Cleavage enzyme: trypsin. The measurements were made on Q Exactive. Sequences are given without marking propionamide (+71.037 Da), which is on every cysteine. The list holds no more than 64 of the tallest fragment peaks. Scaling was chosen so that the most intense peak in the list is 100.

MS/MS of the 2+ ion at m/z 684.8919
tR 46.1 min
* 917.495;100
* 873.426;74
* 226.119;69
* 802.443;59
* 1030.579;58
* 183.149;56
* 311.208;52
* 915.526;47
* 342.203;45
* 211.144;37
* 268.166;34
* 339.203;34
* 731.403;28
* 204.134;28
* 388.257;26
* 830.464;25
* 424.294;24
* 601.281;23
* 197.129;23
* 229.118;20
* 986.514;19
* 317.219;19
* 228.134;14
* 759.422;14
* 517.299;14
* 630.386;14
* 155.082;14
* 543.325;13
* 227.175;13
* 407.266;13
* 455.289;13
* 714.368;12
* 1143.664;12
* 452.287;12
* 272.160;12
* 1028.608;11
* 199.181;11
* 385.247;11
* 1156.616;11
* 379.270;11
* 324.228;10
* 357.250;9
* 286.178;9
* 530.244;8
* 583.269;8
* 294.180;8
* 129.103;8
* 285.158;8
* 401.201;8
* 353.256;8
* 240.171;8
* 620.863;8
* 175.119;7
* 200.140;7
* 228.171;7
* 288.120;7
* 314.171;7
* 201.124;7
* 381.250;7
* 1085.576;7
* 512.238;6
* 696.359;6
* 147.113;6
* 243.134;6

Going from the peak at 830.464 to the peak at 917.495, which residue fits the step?
It works out to 87.031, which fits serine (S) (residue mass 87.032).

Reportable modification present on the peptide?
No, nothing to report.

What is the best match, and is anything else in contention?
AGPLLSAELEALGK
Assignment confidence: very high

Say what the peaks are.
129.103 → y1-H2O+
147.113 → y1+
204.134 → y2+
226.119 → b3+
268.166 → int. GPL
272.160 → int. LSA
288.120 → int. SAE
311.208 → a4+
314.171 → int. AEL
317.219 → y3+
324.228 → int. PLL
339.203 → b4+
381.250 → int. GPLL
385.247 → int. LLSA
388.257 → y4+
401.201 → int. LSAE
424.294 → a5+
452.287 → b5+
517.299 → y5+
620.863 → y12++
630.386 → y6+
759.422 → y7+
830.464 → y8+
917.495 → y9+
1030.579 → y10+
1143.664 → y11+

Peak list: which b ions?
b3, b4 and b5.

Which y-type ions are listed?
y1, y2, y3, y4, y5, y6, y7, y8, y9, y10, y11 and y12.

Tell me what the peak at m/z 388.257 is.
The m/z 388.257 peak is y4+, meaning the last 4 residues (ALGK), charge 1+.